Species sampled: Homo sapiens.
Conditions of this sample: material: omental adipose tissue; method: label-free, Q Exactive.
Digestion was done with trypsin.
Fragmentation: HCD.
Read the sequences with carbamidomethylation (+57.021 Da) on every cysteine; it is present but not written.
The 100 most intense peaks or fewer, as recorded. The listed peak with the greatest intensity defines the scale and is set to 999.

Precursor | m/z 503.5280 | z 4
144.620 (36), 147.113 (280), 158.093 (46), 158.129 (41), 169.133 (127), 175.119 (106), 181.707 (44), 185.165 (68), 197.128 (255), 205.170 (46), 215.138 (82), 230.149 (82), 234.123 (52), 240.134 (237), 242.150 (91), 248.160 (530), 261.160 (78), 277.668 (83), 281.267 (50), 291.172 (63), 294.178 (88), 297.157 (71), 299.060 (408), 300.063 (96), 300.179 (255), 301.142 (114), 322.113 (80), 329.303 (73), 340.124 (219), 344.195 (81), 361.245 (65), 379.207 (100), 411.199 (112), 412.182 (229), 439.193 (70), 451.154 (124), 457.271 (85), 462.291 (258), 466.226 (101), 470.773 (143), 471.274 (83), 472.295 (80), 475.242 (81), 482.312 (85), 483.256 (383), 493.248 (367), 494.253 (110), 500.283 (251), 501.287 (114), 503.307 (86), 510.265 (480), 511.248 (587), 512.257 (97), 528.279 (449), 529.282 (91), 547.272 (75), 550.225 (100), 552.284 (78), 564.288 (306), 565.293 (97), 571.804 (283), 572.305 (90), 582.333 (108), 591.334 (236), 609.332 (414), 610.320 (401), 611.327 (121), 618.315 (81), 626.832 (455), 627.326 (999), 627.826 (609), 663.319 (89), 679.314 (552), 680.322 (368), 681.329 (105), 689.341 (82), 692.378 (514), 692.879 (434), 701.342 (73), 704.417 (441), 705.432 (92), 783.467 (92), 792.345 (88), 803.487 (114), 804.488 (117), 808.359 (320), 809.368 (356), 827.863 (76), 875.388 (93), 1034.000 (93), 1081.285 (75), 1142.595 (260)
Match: QKGDVVLQSDHVIETLTK via the M+1 peak
Match probability: 90%
Mods: none | Chemical formula: C87H148N24O30 | Calculated mass: 2009.0793 Da | Explained intensity: 60% | Cleavages seen: 11 of 17 | Order not shown by the fragments: Q1-V5, L7-Q8, S9-D10
Annotation: 147.113 y1 | 248.160 y2 | 361.245 y3 | 462.291 y4 | 591.334 y5 | 704.417 y6 | 803.487 y7 | 470.773 y8^2 | 1142.595 y10 | 571.804 y10^2 | 692.378 y12^2 | 528.279 b5 | 230.149 y2-H2O | 344.195 y6-NH3^2 | 626.832 y11-H2O^2 | 627.326 y11-NH3^2 | 240.134 b2-NH3 | 297.157 b3-NH3 | 411.199 b4-H2O | 412.182 b4-NH3 | 510.265 b5-H2O | 511.248 b5-NH3 | 609.332 b6-H2O | 610.320 b6-NH3 | 500.283 a5 | 197.128 int(TL-H2O) | 215.138 int(TL) | 242.150 int(LQ) | 322.113 int(SDH-H2O) | 340.124 int(SDH) | 439.193 int(SDHV) | 471.274 y8^2 13C | 501.287 a5 13C | 529.282 b5 13C | 572.305 y10^2 13C | 611.327 b6-NH3 13C | 627.826 y11-NH3^2 13C | 692.879 y12^2 13C | 804.488 y7 13C